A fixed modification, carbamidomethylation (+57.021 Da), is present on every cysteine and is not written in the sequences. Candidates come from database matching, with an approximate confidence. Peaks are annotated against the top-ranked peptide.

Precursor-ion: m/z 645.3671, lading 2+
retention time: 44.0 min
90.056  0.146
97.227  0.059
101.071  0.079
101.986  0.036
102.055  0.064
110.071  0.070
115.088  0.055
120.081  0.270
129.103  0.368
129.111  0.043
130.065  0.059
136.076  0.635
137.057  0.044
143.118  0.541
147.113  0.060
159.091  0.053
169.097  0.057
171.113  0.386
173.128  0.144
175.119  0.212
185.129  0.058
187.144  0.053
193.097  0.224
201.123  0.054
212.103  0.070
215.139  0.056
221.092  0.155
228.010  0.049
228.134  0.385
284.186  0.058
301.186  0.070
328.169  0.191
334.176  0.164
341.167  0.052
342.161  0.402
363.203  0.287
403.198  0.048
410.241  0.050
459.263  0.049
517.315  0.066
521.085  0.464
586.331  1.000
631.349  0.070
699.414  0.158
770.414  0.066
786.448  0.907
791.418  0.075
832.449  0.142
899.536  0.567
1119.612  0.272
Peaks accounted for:
y1 +R	175.119
y6	586.331
y7 +I	699.414
y8 +S	786.448
y9 +L	899.536
y11 +GY	1119.612
b2 +AV	171.113
b3 +G	228.134
a2	143.118
PA internal	169.097
LS-CO internal	173.128
GY-CO internal	193.097
LS internal	201.123
GY internal	221.092
GYL internal	334.176
Y immonium	136.076
Potential peptides:
  AVGYLSIPAVGSR (almost certain)
PTMs: none
Calculated mass: 1288.7139 Da
Share of listed intensity explained: 61%
Bond coverage: 7 of 12
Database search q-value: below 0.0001
Organism: Myxococcus xanthus
Residues whose order the peaks leave open: A1-V2, P8-S12

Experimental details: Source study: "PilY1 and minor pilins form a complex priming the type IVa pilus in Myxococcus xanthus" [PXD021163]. Species of origin: Myxococcus xanthus DK 1622. Sample conditions: strain: DK1622 derivative. Proteins were subjected to digestion with trypsin. Instrument used: Q Exactive.